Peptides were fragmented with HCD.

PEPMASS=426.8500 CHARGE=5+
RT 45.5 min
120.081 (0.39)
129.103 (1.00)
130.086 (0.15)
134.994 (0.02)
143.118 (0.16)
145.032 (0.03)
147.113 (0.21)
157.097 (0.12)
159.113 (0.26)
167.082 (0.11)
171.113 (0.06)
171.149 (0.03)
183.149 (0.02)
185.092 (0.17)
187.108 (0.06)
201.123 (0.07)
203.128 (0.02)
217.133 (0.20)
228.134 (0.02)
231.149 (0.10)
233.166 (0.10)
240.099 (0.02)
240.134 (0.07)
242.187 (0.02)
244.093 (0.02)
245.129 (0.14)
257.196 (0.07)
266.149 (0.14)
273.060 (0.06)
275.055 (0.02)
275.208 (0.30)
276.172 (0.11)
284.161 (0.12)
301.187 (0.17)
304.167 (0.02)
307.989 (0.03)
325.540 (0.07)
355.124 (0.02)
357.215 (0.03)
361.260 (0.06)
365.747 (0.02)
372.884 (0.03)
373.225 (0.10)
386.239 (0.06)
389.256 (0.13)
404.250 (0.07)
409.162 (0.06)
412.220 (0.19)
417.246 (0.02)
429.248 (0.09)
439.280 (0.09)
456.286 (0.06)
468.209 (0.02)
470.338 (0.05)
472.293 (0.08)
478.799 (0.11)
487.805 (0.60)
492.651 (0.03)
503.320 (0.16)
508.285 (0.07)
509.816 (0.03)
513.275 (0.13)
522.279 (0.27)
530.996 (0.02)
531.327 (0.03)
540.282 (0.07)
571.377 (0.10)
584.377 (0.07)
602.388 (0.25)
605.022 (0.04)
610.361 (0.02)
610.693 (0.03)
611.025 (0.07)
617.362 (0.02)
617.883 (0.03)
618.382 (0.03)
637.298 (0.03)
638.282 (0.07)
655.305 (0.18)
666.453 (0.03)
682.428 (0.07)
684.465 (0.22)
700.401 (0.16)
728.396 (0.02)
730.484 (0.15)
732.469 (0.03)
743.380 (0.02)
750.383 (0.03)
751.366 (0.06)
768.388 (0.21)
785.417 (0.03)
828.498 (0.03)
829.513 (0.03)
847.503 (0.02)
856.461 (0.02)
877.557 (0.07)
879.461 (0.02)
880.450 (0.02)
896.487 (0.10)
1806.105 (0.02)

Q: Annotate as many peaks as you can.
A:
120.081  F immonium
129.103  y1-H2O
130.086  y1-NH3
147.113  y1
157.097  a2
159.113  SV-CO internal
167.082  b2-H2O
185.092  b2
187.108  SV internal
217.133  PF-CO internal
228.134  VQ internal
242.187  IK internal
244.093  QD internal
245.129  PF internal
257.196  y2-H2O
266.149  b3-H2O
275.208  y2
276.172  KF internal
284.161  b3
325.540  y8³⁺
357.215  DIK internal
365.747  y6²⁺
373.225  PFK internal
386.239  y3-H2O
389.256  IKF internal
404.250  y3
412.220  b4
439.280  y7²⁺
456.286  KVVE internal
472.293  PFKV internal
478.799  y8-H2O²⁺
487.805  y8²⁺
492.651  y12³⁺
503.320  y4
513.275  b9-H2O²⁺
522.279  b9²⁺
530.996  y13³⁺
531.327  y13³⁺ M+1
540.282  b5
584.377  y5-H2O
602.388  y5
617.883  y10²⁺
618.382  y10²⁺ M+1
637.298  b6-H2O
638.282  b6-NH3
655.305  b6
700.401  PFKVVE internal
730.484  y6
750.383  b7-H2O
751.366  b7-NH3
768.388  b7
877.557  y7
879.461  b8-NH3
896.487  b8

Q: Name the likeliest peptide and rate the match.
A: PSVQQDIKFLPFKVVEKK (prob. 0.90)